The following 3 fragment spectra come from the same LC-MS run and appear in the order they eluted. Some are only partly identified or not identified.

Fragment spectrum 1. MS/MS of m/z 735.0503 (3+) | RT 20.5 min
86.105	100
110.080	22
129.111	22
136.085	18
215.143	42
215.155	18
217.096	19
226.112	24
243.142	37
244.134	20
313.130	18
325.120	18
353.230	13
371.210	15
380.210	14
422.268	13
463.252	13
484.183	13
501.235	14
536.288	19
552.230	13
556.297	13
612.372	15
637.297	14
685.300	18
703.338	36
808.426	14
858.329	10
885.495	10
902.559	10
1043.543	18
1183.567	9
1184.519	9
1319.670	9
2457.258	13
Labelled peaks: none
Top hit: unknown

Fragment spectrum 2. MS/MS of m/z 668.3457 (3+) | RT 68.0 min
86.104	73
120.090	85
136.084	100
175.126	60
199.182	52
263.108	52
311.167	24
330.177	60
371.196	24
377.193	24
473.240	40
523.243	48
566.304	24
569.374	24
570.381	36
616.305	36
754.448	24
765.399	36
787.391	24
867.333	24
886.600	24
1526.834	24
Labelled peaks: none
Top hit: unidentified

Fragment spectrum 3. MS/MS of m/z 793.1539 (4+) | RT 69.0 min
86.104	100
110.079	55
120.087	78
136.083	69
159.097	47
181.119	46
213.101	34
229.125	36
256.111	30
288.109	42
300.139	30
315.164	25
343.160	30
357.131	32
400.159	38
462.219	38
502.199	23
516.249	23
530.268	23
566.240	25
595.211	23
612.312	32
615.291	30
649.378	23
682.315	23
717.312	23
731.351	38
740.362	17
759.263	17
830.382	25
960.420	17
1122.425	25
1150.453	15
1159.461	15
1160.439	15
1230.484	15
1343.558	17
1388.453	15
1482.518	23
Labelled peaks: none
Top hit: unidentified

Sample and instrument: The sample: organism: Helicobacter pylori. Digestion was done with trypsin.